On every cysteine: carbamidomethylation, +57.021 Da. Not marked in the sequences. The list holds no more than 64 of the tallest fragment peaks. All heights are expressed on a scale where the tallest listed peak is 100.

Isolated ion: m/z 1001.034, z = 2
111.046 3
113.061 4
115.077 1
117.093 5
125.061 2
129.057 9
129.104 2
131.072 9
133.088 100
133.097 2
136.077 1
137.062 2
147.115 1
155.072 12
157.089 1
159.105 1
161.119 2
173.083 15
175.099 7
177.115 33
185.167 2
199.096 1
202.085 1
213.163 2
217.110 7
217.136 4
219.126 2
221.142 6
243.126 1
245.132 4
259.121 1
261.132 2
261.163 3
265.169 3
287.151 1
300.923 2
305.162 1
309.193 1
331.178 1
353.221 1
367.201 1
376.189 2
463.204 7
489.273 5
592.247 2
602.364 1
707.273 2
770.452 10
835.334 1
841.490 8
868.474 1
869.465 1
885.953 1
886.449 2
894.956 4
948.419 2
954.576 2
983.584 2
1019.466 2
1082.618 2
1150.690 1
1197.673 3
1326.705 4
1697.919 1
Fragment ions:
147.115	y1 +K
376.189	y3 +DN
489.273	y4 +L
602.364	y5 +I
770.452	y7 +PA
841.490	y8 +A
954.576	y9 +I
1197.673	y11 +DQ
1326.705	y12 +E
894.956	y15²⁺ +PFW[+31.9898]
213.163	b2 +VI
129.104	y1-H2O
885.953	y15-H2O²⁺
886.449	y15-NH3²⁺
185.167	a2
Peptide call: VIPFW[+31.9898]EDQIAPAILDNK
Est. probability: 40%
Measured neutral mass: 2000.053 Da

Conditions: Recorded for this sample: material: bacterial cells; medium: meat simulation medium; time: exponential growth phase. The protease used was trypsin. Instrument: Q Exactive HF-X, HCD.